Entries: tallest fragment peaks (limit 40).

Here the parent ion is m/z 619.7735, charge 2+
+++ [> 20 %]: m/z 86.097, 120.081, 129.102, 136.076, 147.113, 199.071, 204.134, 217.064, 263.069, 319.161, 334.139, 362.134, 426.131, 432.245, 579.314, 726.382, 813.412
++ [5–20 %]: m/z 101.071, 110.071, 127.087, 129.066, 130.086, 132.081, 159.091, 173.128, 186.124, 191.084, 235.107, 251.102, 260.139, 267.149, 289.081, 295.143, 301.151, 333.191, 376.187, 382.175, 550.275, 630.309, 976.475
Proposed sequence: M[Oxidation]DYSFFLDGK
Assignment confidence: 99%
Runners-up: none close
Elemental formula: C57H79N11O18S | Theoretical neutral mass: 1237.5325 Da | Mass error: -0.1 ppm | Explained intensity: 80% | Bonds covered: 8 of 9 | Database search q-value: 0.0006 | Termini: one end was not made by the enzyme
Peak labels:
imm(L/I) 86.097
imm(F) 120.081
y1-H2O 129.102
y1-NH3 130.086
imm(Y) 136.076
y1 147.113
y2-H2O 186.124
b2-CH4SO 199.071
y2 204.134
int. SF 235.107
int. YS 251.102
b2 263.069
int. FF-CO 267.149
int. FF 295.143
y3-H2O 301.151
y3 319.161
b3-CH4SO 362.134
int. FLD 376.187
int. SFF 382.175
b3 426.131
y4 432.245
y5 579.314
y6 726.382
y7 813.412
y8 976.475

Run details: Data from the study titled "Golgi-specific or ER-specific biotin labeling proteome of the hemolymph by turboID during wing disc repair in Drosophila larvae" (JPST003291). The sample derives from Drosophila melanogaster. Experimental condition: material: larval hemolymph; genotype: fat body Mgat2-V5-TurboID (Golgi-targeted); treatment: wing disc ablation. Digested with trypsin. The measurements used Q Exactive as the mass spectrometer and HCD for fragmentation.